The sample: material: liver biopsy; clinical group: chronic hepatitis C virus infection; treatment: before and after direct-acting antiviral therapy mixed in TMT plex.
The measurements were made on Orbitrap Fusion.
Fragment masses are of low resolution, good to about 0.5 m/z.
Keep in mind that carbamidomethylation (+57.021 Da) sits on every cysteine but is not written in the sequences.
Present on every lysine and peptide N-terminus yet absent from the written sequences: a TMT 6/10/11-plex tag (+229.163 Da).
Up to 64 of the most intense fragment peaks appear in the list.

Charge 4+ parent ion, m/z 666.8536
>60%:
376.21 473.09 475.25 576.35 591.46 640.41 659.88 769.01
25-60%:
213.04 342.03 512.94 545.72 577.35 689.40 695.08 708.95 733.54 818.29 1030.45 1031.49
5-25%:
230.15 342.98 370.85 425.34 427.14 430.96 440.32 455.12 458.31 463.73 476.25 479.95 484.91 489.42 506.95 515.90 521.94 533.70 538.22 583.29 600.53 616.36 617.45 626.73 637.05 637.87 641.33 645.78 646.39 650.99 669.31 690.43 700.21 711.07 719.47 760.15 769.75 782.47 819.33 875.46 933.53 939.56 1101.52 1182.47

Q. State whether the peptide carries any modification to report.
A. Yes. Modification entry: phosphorylation on S4.

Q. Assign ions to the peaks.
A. y1 376.21; y2 475.25; y3 576.35; y4 689.40; y6 933.53; y7 1030.45; y8 1101.52; b7^2 583.29; b8^2 640.41; b9^2 708.95; b9^3 473.09; b10^2 782.47; b11^3 545.72; b4-H3PO4^2 370.85; b5-H3PO4^2 427.14; b6-H3PO4^2 484.91; b8-H3PO4^2 591.46; b9-H3PO4^2 659.88; b10-H3PO4^2 733.54; b10-H3PO4^3 489.42; b11-H3PO4^2 769.01; b14-H3PO4^2 939.56; b6^2 or y12^3 533.70; b11^2 or y5 818.29; y3+i 577.35; y4+i 690.43

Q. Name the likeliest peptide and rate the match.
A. WRVS(ph)LDVNHFAPDELTVK, 0.99

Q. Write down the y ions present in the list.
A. y1, y2, y3, y4, y6, y7 and y8.